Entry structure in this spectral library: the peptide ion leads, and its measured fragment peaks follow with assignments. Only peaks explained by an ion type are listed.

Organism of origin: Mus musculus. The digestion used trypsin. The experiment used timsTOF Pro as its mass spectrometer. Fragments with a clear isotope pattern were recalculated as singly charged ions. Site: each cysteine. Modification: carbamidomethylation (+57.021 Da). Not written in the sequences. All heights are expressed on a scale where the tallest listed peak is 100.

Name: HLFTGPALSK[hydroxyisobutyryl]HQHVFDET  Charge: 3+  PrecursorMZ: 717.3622
<pre>
2150.071 <100> [parent+]
2031.010 <20> [b17+]
1899.930 <8> [y16+]
1901.963 <8> [b16+]
1786.938 <6> [b15+]
1540.806 <5> [b13+]
1639.880 <3> [b14+]
2013.004 <3> [y17+]
1403.739 <2> [b12+]
251.149 <2> [b2+]
724.379 <2> [b7+]
1752.852 <1> [y15+]
1651.811 <1> [y14+]
556.286 <1> [b5+]
747.328 <1> [y6+]
</pre>
P(correct): 90%